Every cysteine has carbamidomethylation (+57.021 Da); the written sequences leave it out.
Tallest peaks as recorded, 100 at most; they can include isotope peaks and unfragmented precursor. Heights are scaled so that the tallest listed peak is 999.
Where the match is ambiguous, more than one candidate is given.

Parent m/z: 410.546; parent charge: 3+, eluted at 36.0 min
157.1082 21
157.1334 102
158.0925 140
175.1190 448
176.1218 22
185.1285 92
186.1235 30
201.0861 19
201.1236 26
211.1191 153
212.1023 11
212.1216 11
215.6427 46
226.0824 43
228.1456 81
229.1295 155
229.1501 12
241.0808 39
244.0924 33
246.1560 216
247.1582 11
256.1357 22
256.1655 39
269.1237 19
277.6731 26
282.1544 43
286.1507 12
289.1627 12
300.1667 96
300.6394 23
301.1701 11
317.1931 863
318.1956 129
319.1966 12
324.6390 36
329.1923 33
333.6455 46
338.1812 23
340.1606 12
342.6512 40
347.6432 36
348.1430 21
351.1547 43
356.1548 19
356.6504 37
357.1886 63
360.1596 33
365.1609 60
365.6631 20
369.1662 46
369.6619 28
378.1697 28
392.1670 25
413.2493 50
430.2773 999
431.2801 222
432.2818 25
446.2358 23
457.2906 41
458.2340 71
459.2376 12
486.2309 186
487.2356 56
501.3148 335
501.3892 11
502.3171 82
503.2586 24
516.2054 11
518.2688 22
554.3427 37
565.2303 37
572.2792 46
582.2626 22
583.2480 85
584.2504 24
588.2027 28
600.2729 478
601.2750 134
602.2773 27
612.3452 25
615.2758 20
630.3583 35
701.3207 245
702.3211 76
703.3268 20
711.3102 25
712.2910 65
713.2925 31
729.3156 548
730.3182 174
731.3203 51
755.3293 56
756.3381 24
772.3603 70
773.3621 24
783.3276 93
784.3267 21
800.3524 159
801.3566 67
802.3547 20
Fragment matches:
m/z 175.1190: y1 +R
m/z 246.1560: y2 +A
m/z 317.1931: y3 +A
m/z 430.2773: y4 +L
m/z 215.6427: y4²⁺
m/z 501.3148: y5 +A
m/z 630.3583: y6 +E
m/z 228.1456: b2 +AR
m/z 357.1886: b3 +E
m/z 486.2309: b4 +E
m/z 600.2729: b5 +N
m/z 300.6394: b5²⁺
m/z 729.3156: b6 +E
m/z 365.1609: b6²⁺
m/z 800.3524: b7 +A
m/z 157.1082: y1-H2O
m/z 158.0925: y1-NH3
m/z 229.1295: y2-NH3
m/z 300.1667: y3-NH3
m/z 413.2493: y4-NH3
m/z 612.3452: y6-H2O
m/z 211.1191: b2-NH3
m/z 340.1606: b3-NH3
m/z 582.2626: b5-H2O
m/z 583.2480: b5-NH3
m/z 711.3102: b6-H2O
m/z 712.2910: b6-NH3
m/z 356.1548: b6-H2O²⁺
m/z 356.6504: b6-NH3²⁺
m/z 783.3276: b7-NH3
m/z 392.1670: b7-NH3²⁺
m/z 329.1923: a3
m/z 458.2340: a4
m/z 572.2792: a5
m/z 701.3207: a6
m/z 772.3603: a7
m/z 157.1334: internal AL-CO
m/z 185.1285: internal AL
m/z 201.0861: internal EA
m/z 226.0824: internal EN-H2O
m/z 244.0924: internal EN
m/z 256.1655: internal ALA
m/z 286.1507: internal RE
m/z 176.1218: y1 iso1
m/z 212.1216: b2-NH3 iso1
m/z 229.1501: b2 iso1
m/z 247.1582: y2 iso1
m/z 301.1701: y3-NH3 iso1
m/z 318.1956: y3 iso1
m/z 319.1966: y3 iso2
m/z 365.6631: b6²⁺ iso1
m/z 431.2801: y4 iso1
m/z 432.2818: y4 iso2
m/z 459.2376: a4 iso1
m/z 487.2356: b4 iso1
m/z 502.3171: y5 iso1
m/z 584.2504: b5-NH3 iso1
m/z 601.2750: b5 iso1
m/z 602.2773: b5 iso2
m/z 702.3211: a6 iso1
m/z 703.3268: a6 iso2
m/z 713.2925: b6-NH3 iso1
m/z 730.3182: b6 iso1
m/z 731.3203: b6 iso2
m/z 773.3621: a7 iso1
m/z 784.3267: b7-NH3 iso1
m/z 801.3566: b7 iso1
m/z 802.3547: b7 iso2
Best hit: AREENEALAAR (prob. 99%)
PTMs: none
Elemental formula: C49H84N18O19
Theoretical neutral mass: 1228.6160 Da
Share of listed intensity explained: 89%
Protein match: Pyrroline-5-carboxylate reductase (SPO0909, Q5LUZ3)
Location: 62-72
Observed mass: 1228.616 Da

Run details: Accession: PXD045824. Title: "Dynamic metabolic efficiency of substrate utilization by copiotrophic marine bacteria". The study covers Alteromonas macleodii and Ruegeria pomeroyi DSS-3. Recorded for this sample: strain: DSS-3; material: cells; medium: acetate. Protease for the digest: trypsin. Acquisition instrument: Orbitrap Fusion.